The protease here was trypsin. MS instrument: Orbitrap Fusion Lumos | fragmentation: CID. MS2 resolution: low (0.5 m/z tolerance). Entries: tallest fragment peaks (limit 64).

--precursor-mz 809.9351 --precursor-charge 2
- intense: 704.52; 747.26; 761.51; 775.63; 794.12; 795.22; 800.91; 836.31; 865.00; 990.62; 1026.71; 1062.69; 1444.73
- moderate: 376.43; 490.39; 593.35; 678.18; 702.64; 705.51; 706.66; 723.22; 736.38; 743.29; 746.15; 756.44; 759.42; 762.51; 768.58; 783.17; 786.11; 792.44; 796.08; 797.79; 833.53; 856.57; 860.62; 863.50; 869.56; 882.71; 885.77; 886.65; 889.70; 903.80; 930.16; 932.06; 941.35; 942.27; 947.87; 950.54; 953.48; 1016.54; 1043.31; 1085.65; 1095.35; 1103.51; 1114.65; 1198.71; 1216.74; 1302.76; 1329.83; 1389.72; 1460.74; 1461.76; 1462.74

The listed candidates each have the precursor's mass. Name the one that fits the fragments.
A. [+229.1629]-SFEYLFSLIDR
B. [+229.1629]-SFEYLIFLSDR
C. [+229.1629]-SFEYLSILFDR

Choice A, [+229.1629]-SFEYLFSLIDR. The b and y ions that match come to 11 for A, 9 for B and 8 for C.

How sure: confident
Assigned peaks: 863.50 y7, 1026.71 y8, 1302.76 y10, 593.35 b3, 756.44 b4, 869.56 b5, 1016.54 b6, 1103.51 b7, 1216.74 b8, 1329.83 b9, 1444.73 b10, 1085.65 b7-H2O, 1198.71 b8-H2O, 800.91 precursor-H2O^2